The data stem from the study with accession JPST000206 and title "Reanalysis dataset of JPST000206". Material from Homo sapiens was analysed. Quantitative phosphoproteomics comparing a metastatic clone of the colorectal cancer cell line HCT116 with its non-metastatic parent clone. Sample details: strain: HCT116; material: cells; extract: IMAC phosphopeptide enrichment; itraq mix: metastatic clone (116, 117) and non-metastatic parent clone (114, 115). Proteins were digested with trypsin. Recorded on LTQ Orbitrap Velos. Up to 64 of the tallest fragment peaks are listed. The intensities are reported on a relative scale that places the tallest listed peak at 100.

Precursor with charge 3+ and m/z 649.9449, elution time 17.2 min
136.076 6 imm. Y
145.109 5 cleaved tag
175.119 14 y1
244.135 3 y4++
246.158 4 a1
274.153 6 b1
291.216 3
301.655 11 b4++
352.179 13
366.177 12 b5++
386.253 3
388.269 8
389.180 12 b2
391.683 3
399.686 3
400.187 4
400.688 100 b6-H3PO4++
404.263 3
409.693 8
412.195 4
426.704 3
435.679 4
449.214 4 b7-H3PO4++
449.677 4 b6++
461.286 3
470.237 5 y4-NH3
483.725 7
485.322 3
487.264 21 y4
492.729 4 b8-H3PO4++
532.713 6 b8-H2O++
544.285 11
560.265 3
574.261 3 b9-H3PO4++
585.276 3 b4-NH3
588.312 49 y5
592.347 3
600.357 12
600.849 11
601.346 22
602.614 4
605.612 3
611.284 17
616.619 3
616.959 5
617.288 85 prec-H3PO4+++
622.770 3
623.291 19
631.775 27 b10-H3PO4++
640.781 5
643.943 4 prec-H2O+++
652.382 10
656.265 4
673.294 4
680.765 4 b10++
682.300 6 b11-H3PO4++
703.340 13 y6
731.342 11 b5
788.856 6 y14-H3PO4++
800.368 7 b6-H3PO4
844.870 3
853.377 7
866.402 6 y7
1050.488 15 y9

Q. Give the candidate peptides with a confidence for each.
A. [+144.1021]-EDGRES[+79.9663]PSYDTPSQR (secure)

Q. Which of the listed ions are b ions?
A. b1, b2, b4, b5, b6 and b10.